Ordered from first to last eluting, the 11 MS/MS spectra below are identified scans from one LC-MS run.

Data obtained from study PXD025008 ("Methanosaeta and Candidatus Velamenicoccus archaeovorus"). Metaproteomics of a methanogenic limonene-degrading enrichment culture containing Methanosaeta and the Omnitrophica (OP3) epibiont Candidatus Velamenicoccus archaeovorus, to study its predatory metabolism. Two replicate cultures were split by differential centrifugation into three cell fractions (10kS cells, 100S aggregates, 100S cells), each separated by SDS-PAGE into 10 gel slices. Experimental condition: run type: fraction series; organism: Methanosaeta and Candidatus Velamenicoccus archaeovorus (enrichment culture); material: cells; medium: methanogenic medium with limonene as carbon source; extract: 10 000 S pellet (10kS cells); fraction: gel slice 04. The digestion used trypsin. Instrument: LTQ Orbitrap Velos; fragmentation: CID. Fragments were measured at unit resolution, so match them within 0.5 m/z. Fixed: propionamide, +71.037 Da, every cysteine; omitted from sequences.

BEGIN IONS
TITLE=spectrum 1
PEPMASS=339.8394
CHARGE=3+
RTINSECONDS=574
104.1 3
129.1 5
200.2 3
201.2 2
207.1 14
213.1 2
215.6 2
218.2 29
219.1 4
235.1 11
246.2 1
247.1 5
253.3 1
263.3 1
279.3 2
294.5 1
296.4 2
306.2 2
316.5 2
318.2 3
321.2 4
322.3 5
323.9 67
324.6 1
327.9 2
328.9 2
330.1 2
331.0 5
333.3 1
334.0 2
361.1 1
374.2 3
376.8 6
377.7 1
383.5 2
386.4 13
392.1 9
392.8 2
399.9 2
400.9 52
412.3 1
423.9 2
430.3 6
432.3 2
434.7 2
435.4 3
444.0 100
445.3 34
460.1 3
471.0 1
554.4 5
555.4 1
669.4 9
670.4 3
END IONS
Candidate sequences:
#1 MDNVKPDAK (confident)
Identified fragments: 129.1 [y1-H2O], 200.2 [y2-H2O], 215.6 [y4^2], 218.2 [y2], 247.1 [b2], 386.4 [y7^2], 392.1 [b7-H2O^2 or b7-NH3^2], 400.9 [b7^2], 430.3 [y4], 444.0 [y8^2], 460.1 [b4]

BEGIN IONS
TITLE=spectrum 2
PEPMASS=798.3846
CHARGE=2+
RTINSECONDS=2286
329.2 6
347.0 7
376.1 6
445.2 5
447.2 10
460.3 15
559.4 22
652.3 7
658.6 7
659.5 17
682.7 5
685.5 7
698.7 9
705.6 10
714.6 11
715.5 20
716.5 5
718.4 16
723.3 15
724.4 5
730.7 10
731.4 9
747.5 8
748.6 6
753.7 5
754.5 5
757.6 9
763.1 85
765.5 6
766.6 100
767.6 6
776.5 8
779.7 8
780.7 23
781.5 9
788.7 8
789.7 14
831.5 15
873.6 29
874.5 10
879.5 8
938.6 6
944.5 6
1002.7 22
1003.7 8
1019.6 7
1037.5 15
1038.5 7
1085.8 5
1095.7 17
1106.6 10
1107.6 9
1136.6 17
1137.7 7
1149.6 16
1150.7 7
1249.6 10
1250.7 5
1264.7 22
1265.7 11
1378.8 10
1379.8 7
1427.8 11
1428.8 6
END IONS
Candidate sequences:
#1 APYDM[Oxidation]EASGVVIEAK (confident)
Identified fragments: 329.2 [y3-H2O], 447.2 [b4], 460.3 [y4], 559.4 [y5], 658.6 [y6], 705.6 [y13-H2O^2], 714.6 [y13^2], 715.5 [y7], 716.5 [y7+i], 723.3 [b6], 724.4 [b6+i], 763.1 [y14^2], 776.5 [b7-H2O], 789.7 [p-H2O^2], 873.6 [y9], 874.5 [y9+i], 1002.7 [y10], 1003.7 [y10+i], 1019.6 [b10-H2O], 1037.5 [b10], 1038.5 [b10+i], 1136.6 [b11], 1137.7 [b11+i], 1149.6 [y11], 1150.7 [y11+i], 1249.6 [b12], 1250.7 [b12+i], 1264.7 [y12], 1265.7 [y12+i], 1378.8 [b13], 1379.8 [b13+i], 1427.8 [y13], 1428.8 [y13+i]

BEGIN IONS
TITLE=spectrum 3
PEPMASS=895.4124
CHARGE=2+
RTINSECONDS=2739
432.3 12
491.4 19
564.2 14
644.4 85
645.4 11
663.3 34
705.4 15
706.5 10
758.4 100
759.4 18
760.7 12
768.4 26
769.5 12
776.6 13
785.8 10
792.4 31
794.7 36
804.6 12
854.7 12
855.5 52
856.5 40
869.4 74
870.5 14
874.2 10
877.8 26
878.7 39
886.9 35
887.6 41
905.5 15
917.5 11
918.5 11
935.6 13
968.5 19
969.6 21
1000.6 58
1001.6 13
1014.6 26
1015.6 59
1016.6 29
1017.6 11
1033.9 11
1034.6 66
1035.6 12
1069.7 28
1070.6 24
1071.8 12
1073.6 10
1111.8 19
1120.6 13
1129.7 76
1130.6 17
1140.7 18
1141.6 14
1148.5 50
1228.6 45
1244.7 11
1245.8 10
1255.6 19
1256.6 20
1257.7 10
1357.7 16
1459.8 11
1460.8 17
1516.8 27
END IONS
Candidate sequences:
#1 MAQGFDATLSNYSQTR (probable)
Identified fragments: 491.4 [y4], 768.4 [y6], 769.5 [y6+i], 794.7 [y14^2], 855.5 [y7], 917.5 [b9-H2O], 935.6 [b9], 968.5 [y8], 1069.7 [y9], 1070.6 [y9+i], 1140.7 [y10], 1141.6 [y10+i], 1255.6 [y11], 1459.8 [y13]

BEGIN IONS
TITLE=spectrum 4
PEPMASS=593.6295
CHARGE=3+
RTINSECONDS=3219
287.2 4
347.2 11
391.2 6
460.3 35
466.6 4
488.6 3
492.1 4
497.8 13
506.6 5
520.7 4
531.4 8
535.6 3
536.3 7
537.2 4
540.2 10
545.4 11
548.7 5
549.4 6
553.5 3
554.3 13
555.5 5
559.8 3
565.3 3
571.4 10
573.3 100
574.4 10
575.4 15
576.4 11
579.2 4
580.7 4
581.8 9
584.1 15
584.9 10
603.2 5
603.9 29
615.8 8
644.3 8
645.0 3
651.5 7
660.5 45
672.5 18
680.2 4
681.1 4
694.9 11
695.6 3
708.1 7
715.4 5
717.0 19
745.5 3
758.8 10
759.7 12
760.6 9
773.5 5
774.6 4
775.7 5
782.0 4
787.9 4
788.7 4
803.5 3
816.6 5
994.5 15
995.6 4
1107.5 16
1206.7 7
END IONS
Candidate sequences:
#1 GFGETGPSNM[Oxidation]LVLIDGR (confident)
Identified fragments: 287.2 [y5^2], 347.2 [y3], 391.2 [b4], 460.3 [y4], 492.1 [b5], 497.8 [b10^2], 545.4 [b11-H2O^2], 554.3 [b11^2], 573.3 [y5], 574.4 [y5+i], 603.9 [b12^2], 615.8 [y11^2], 644.3 [y12^2], 660.5 [b13^2], 672.5 [y6], 694.9 [y13^2], 717.0 [b14^2], 759.7 [y14^2], 787.9 [y15^2], 994.5 [b10], 995.6 [b10+i], 1107.5 [b11], 1206.7 [b12]

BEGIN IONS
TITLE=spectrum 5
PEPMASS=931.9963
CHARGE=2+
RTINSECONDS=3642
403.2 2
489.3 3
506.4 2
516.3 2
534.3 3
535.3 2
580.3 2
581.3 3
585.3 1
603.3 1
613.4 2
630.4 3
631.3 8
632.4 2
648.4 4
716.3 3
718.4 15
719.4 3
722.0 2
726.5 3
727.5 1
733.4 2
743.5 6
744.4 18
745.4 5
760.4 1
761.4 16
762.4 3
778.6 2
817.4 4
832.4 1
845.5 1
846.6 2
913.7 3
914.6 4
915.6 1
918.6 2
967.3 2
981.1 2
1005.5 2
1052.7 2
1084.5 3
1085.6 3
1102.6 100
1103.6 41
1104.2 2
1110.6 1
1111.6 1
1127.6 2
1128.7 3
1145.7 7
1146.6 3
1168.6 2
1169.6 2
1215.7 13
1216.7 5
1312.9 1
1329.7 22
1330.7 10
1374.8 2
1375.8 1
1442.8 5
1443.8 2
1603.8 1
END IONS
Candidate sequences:
#1 GYSLINLPSTVTQNDLK (confident)
Identified fragments: 403.2 [b4-H2O], 489.3 [y4], 516.3 [b5-H2O], 534.3 [b5], 535.3 [b5+i], 630.4 [b6-H2O], 631.3 [b6-NH3], 632.4 [b6-NH3+i], 648.4 [b6], 718.4 [y6], 719.4 [y6+i], 733.4 [a7], 743.5 [b7-H2O], 744.4 [b7-NH3], 745.4 [b7-NH3+i], 761.4 [b7], 762.4 [b7+i], 817.4 [y7], 918.6 [y8], 1005.5 [y9], 1084.5 [y10-H2O], 1102.6 [y10], 1103.6 [y10+i], 1127.6 [b11-H2O], 1128.7 [b11-NH3], 1145.7 [b11], 1146.6 [b11+i], 1215.7 [y11], 1216.7 [y11+i], 1329.7 [y12], 1330.7 [y12+i], 1442.8 [y13], 1443.8 [y13+i], 1603.8 [b15]

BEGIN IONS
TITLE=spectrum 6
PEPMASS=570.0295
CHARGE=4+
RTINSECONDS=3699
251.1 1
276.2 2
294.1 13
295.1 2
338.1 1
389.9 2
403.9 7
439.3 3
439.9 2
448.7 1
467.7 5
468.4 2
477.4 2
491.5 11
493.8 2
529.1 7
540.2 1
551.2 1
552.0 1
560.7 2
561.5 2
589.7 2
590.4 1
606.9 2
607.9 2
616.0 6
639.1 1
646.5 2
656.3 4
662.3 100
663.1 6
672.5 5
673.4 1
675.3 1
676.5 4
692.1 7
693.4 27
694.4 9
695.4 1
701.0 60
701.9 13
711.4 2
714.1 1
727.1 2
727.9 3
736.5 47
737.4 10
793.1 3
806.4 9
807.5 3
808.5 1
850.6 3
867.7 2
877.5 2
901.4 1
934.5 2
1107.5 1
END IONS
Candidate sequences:
#1 HLLLTDIAGLEDHHGDMDFK (confident)
Identified fragments: 294.1 [y2], 403.9 [b7^2], 439.3 [b8^2], 477.4 [b4], 491.5 [y13^3], 529.1 [y14^3], 616.0 [y10^2], 662.3 [b18^3], 672.5 [y11^2], 693.4 [b6], 694.4 [b6+i], 701.0 [y12^2], 736.5 [y13^2], 793.1 [y14^2], 806.4 [b7], 807.5 [b7+i], 850.6 [y15^2], 877.5 [b8]

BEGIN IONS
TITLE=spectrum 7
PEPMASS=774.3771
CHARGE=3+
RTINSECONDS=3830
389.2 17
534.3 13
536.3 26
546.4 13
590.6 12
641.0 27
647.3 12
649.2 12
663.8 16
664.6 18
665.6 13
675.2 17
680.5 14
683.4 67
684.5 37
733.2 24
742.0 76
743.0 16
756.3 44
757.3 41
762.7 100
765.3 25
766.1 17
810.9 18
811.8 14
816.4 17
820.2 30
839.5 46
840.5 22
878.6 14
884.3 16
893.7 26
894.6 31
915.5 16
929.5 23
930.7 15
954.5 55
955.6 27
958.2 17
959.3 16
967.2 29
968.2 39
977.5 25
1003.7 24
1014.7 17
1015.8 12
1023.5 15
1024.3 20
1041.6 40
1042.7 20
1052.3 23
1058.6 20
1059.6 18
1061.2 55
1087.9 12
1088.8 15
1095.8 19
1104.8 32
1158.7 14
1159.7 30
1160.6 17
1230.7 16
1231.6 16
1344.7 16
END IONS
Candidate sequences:
#1 ISDAFDKTVSDTSDGVFFIEK (confident)
Identified fragments: 389.2 [y3], 534.3 [b5], 536.3 [y4], 641.0 [b12^2], 649.2 [b6], 683.4 [y5], 742.0 [b14^2], 810.9 [b16-H2O^2], 820.2 [b16^2], 839.5 [y7], 840.5 [y7+i], 893.7 [b17^2], 894.6 [y16^2], 954.5 [y8], 955.6 [y8+i], 967.2 [b18^2], 968.2 [y17^2], 977.5 [b9], 1003.7 [y18^2], 1014.7 [b19-H2O^2], 1023.5 [b19^2 or y9-H2O], 1041.6 [y9], 1042.7 [y9+i], 1061.2 [y19^2], 1087.9 [b20^2], 1104.8 [y20^2], 1344.7 [y12]

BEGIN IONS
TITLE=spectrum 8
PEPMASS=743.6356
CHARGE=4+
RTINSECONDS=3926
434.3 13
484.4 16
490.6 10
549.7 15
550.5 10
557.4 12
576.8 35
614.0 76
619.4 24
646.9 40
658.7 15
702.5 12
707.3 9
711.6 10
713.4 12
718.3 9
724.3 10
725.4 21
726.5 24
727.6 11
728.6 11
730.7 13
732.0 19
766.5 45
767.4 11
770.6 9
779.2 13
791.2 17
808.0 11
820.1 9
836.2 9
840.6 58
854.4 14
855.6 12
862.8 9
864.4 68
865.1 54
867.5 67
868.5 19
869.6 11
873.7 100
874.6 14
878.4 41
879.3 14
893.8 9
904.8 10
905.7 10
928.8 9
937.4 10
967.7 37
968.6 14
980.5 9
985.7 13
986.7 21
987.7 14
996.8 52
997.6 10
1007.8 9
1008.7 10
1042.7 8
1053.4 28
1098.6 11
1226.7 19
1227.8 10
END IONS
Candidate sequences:
#1 GQYGHVVLIMQPQEVPGTGITFEETLK (probable)
Identified fragments: 434.3 [y7^2], 484.4 [b9^2], 614.0 [b11^2], 619.4 [y5], 646.9 [y12^2], 726.5 [b13^2], 766.5 [y6], 767.4 [y6+i], 791.2 [b14^2], 840.6 [b15^2], 854.4 [b8], 867.5 [y7], 868.5 [y7+i], 873.7 [y16^2], 967.7 [b9], 968.6 [b9+i], 980.5 [y8], 996.8 [b19^2], 1053.4 [b20^2], 1098.6 [b10], 1226.7 [b11], 1227.8 [b11+i]

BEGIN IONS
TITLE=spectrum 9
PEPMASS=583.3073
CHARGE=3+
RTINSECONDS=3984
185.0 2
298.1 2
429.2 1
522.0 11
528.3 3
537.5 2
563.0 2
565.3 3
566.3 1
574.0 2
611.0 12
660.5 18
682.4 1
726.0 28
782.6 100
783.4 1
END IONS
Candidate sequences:
#1 AILMVFEEAHSYLPK (probable)
Identified fragments: 185.0 [b2], 298.1 [b3], 429.2 [b4], 522.0 [y13^3], 528.3 [b5], 537.5 [y9^2], 611.0 [y10^2], 660.5 [y11^2], 726.0 [y12^2], 782.6 [y13^2]

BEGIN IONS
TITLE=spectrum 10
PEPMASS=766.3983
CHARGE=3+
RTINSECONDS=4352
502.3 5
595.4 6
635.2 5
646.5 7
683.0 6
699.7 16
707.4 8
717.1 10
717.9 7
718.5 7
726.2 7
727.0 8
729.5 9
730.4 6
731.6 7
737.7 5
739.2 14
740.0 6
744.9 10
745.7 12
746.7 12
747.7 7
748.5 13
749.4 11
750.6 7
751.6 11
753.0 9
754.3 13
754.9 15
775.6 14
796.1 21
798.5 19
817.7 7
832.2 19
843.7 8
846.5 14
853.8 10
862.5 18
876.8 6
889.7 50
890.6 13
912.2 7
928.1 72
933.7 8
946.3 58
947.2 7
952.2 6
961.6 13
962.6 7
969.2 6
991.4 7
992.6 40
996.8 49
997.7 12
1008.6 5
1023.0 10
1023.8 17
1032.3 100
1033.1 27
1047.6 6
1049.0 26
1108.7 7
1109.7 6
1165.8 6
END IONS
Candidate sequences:
#1 SM[Oxidation]ATLDLDRLGFDAETLATIK (probable)
Identified fragments: 502.3 [b5-H2O], 595.4 [b11^2], 646.5 [y6], 748.5 [b7], 753.0 [b14-H2O^2], 775.6 [y7 or y14^2], 832.2 [y15^2], 846.5 [y8], 889.7 [y16^2], 933.7 [b17^2], 946.3 [y17^2], 961.6 [y9], 962.6 [y9+i], 969.2 [b18^2], 996.8 [y18^2], 1032.3 [y19^2], 1108.7 [y10], 1109.7 [y10+i], 1165.8 [y11]

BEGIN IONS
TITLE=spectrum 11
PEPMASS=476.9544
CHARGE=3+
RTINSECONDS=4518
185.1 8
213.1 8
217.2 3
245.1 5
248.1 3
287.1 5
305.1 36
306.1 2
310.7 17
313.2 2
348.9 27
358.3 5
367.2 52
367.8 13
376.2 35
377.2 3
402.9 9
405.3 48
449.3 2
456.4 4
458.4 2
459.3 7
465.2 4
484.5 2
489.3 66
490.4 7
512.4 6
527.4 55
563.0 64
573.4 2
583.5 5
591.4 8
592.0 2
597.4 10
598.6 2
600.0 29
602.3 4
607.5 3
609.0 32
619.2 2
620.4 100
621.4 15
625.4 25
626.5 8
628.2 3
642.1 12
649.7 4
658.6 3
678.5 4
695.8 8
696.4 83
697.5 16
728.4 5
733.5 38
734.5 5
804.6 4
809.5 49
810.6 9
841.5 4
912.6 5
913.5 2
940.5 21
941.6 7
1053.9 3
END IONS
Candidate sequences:
#1 IVALDLALMIAGTK (confident)
Identified fragments: 185.1 [a2], 213.1 [b2], 245.1 [y5^2], 248.1 [y2], 287.1 [y3-H2O], 305.1 [y3], 310.7 [y6^2], 348.9 [b7^2], 367.2 [y7^2], 376.2 [y4], 377.2 [y4+i], 402.9 [y8^2], 405.3 [b8^2], 459.3 [y9^2], 489.3 [y5], 490.4 [y5+i], 512.4 [b5], 527.4 [b10^2], 563.0 [b11^2], 573.4 [y11^2], 591.4 [b12^2], 597.4 [a6], 600.0 [y12-H2O^2], 602.3 [y6-H2O], 609.0 [y12^2], 620.4 [y6], 621.4 [y6+i], 625.4 [b6], 626.5 [b6+i], 642.1 [b13^2], 658.6 [y13^2], 696.4 [b7], 697.5 [b7+i], 733.5 [y7], 734.5 [y7+i], 804.6 [y8], 809.5 [b8], 810.6 [b8+i], 940.5 [b9], 941.6 [b9+i]